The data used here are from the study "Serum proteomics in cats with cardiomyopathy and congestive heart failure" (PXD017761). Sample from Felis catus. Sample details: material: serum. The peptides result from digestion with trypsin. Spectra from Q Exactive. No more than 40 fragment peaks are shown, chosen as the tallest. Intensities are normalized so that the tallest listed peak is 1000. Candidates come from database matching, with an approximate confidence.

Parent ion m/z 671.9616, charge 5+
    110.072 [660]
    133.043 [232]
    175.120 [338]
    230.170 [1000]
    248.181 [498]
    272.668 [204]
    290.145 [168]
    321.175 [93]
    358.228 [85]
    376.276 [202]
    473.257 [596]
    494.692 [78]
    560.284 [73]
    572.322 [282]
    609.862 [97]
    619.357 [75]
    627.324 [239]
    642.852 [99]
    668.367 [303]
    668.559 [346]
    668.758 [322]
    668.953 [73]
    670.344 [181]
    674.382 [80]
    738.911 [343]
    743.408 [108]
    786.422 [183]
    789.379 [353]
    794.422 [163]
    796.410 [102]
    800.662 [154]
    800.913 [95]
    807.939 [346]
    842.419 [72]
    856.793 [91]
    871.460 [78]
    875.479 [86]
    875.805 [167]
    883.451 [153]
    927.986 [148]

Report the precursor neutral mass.
3354.772 Da, from (m/z − 1.00728) × 5.

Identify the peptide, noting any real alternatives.
* (tmt)-QDVC(cam)GPLEK(tmt)EHQEENQK(tmt)ENK(tmt) - very high

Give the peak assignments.
ion	m/z
y1	376.276
y3	619.357
y6(2+)	609.862
y7(2+)	674.382
y8(2+)	738.911
y10(2+)	871.460
y13(3+)	786.422
y16(3+)	875.479
b1	358.228
b2	473.257
b3	572.322
b5	789.379
b9(2+)	743.408
b10(2+)	807.939
b12(3+)	627.324
b13(3+)	670.344
y9-17(2+)	794.422
precursor-18(5+)	668.367
precursor-17(5+)	668.559
imm. H	110.072
imm. C(cam)	133.043
whole tag	230.170
precursor-17(5+) M+1	668.758
precursor-17(5+) M+2	668.953

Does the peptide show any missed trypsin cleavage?
No cut occurred after K9 and K17, so the count is 2.

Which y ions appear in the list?
y1, y3, y6, y7, y8, y10, y13 and y16.

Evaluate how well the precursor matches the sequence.
The m/z should be 671.9603 in theory, so the error is +2.0 ppm.

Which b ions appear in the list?
b1, b2, b3, b5, b9, b10, b12 and b13.